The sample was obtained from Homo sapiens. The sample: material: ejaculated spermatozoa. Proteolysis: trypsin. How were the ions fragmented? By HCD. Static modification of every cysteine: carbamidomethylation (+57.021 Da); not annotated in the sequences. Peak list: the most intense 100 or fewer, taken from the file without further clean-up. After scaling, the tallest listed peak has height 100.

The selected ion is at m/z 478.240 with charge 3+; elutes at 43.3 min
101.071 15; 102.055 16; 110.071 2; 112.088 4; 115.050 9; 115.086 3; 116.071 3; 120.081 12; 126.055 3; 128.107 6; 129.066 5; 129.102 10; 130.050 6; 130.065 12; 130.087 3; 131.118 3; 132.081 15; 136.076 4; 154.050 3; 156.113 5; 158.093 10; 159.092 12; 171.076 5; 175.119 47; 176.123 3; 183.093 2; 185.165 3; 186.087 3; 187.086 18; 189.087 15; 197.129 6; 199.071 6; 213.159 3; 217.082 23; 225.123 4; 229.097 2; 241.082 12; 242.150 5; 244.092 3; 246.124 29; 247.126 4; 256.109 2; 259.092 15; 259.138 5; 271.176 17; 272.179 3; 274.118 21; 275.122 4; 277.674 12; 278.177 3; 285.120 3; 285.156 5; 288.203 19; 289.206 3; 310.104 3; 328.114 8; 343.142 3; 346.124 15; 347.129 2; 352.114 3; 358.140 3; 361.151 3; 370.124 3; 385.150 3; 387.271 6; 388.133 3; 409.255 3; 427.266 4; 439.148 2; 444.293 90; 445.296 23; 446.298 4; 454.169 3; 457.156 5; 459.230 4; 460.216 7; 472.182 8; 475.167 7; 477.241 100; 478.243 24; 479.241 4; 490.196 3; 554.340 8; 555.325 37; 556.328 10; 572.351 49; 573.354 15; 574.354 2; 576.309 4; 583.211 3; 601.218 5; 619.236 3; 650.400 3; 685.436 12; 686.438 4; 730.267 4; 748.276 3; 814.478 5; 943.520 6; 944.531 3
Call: SWSEEELQGVLR
How sure: secure
Modifications: none
Chemical formula: C62H97N17O22
Source protein: Dipeptidase 3 (DPEP3, Q9H4B8)
Stretches of unproven order: S1-W2
Peak identities:
175.119  y1
288.203  y2
387.271  y3
444.293  y4
572.351  y5
685.436  y6
814.478  y7
943.520  y8
274.118  b2
361.151  b3
490.196  b4
619.236  b5
748.276  b6
158.093  y1-17
271.176  y2-17
427.266  y4-17
555.325  y5-17
256.109  b2-18
343.142  b3-18
472.182  b4-18
730.267  b6-18
246.124  a2
478.243  parent(3+)
185.165  int. VL-28
186.087  int. QG
189.087  int. SE-28
199.071  int. SE-18
213.159  int. VL
217.082  int. SE
241.082  int. EE-18
242.150  int. LQ
259.092  int. EE
285.156  int. QGV
328.114  int. SEE-18
346.124  int. SEE
370.124  int. EEE-18
388.133  int. EEE
475.167  int. SEEE
101.071  imm. Q
102.055  imm. E
112.088  imm. R-17
159.092  imm. W
176.123  y1 isotope
247.126  a2 isotope
272.179  y2-17 isotope
275.122  b2 isotope
289.206  y2 isotope
347.129  int. SEE isotope
445.296  y4 isotope
446.298  y4 2nd isotope
556.328  y5-17 isotope
573.354  y5 isotope
574.354  y5 2nd isotope
686.438  y6 isotope
944.531  y8 isotope